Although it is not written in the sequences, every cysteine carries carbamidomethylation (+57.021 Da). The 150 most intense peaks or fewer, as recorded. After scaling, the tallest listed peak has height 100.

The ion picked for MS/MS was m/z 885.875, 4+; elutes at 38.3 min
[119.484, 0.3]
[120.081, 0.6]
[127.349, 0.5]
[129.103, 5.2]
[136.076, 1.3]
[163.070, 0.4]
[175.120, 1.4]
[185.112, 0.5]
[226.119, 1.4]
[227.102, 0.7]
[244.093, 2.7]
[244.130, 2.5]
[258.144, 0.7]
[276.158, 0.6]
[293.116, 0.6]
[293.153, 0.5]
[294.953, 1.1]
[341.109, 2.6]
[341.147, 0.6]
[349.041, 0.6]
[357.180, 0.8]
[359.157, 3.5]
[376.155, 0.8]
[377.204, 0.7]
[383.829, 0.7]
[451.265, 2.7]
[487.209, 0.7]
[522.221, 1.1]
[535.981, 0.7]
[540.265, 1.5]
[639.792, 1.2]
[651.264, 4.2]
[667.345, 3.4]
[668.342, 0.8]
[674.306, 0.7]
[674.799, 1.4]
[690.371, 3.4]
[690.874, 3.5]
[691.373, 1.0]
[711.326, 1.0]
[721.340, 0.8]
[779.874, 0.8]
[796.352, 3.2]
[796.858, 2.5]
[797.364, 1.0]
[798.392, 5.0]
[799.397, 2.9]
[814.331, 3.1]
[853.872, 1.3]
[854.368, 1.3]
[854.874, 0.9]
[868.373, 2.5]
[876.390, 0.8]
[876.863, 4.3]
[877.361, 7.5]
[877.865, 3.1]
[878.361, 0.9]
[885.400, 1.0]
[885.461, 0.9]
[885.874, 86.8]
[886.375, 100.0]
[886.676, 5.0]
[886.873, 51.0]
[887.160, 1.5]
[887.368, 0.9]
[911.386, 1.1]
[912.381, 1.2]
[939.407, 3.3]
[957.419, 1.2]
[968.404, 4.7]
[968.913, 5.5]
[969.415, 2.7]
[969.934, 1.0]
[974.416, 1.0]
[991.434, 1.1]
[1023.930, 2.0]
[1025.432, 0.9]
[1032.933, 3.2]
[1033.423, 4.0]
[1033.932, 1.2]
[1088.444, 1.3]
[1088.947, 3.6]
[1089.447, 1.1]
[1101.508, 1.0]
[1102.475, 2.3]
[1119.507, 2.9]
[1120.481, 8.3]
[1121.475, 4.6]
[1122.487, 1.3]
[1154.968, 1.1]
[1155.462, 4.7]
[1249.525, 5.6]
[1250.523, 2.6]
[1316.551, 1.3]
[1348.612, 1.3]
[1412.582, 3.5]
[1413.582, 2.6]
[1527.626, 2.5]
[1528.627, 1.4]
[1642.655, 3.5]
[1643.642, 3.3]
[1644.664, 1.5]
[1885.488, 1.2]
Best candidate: EDNLKEFDQLDQ[Deamidated]ENDDGWAGAHEEVDYTEK (confidence 70%); else EDNLKEFDQ[Deamidated]LDQENDDGWAGAHEEVDYTEK (confidence 10%); else other (confidence 20%)
Measured neutral mass: 3539.471 Da
Explained peaks under the best match: immonium F 120.081; y1-H2O+ 129.103; immonium Y 136.076; y2-H2O+ 258.144; y2+ 276.158; b3-H2O+ 341.109; internal DQL 357.180; y3+ 377.204; b8-H2O++ 487.209; y4+ 540.265; b11++ 674.306; y12++ 674.799; b6-H2O+ 711.326; y14++ 796.352; y14++ M+1 796.858; y14++ M+2 797.364; y15++ 853.872; y15++ M+1 854.368; y15++ M+2 854.874; precursor++++ 885.874; y16++ 911.386; y17++ 968.404; y17++ M+1 968.913; y17++ M+2 969.415; b8-NH3+ 974.416; b8+ 991.434; y18-H2O++ 1023.930; y18++ 1032.933; b18-NH3++ 1088.444; y19-NH3++ 1088.947; y19-NH3++ M+1 1089.447; b9-H2O+ 1101.508; b9-NH3+ 1102.475; b9+ 1119.507; y20++ 1154.968; y12+ 1348.612

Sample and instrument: Species of origin: Homo sapiens. Enzyme: trypsin. Fragmentation: HCD.